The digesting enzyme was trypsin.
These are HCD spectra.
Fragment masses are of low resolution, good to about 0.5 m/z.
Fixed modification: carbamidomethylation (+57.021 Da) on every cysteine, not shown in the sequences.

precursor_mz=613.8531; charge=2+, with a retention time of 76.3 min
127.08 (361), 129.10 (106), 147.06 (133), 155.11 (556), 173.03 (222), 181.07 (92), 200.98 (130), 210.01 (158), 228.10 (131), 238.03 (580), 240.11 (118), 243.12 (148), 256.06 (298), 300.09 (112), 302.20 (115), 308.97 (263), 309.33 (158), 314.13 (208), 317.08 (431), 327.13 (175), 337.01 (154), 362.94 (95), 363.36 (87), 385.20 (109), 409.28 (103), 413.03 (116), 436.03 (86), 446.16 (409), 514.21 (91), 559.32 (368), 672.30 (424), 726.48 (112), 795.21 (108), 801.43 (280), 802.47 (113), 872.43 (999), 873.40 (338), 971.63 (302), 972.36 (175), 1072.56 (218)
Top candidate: GPTVAEILEGLK
Chance of being right: 0.99
Could also be: n/a
Modifications: none
Error: -0.1 ppm
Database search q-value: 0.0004
Measured neutral mass: 1225.692 Da
Order not shown by the fragments: G1-P2, G10-L11
Peak assignments:
- a2, 127.08
- y1-H2O, 129.10
- y1, 147.06
- b2, 155.11
- a3, 228.10
- b3-H2O, 238.03
- y2-NH3, 243.12
- b3, 256.06
- y3-NH3, 300.09
- y3, 317.08
- a4, 327.13
- b4-H2O or y6++, 337.01
- y4, 446.16
- y5, 559.32
- y6, 672.30
- y7, 801.43
- y7 13C, 802.47
- y8, 872.43
- y8 13C, 873.40
- y9, 971.63
- y10, 1072.56